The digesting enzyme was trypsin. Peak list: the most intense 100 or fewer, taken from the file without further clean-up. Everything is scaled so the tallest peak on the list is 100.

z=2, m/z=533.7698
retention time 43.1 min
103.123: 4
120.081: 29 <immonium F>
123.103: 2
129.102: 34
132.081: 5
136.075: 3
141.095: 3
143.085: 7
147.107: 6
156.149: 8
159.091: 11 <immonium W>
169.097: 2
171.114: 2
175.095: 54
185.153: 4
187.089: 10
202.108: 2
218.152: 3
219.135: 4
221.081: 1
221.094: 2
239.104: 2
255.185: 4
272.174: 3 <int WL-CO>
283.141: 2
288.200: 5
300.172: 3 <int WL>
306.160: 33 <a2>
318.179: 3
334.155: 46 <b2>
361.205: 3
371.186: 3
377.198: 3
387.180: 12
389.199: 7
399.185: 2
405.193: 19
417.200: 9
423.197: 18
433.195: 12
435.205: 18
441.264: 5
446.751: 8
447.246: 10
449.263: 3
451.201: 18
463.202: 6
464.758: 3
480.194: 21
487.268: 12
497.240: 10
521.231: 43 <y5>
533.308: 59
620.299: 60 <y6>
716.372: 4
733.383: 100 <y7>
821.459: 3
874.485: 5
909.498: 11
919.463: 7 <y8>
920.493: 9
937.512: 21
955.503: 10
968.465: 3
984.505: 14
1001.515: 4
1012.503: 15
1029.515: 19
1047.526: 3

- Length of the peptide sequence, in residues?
  Residue count: 9.

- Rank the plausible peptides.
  {"FWLVGSSDR": "high"}

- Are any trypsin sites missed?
  No site was missed.

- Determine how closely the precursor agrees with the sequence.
  Error in ppm: +0.7 (calculated m/z 533.7694).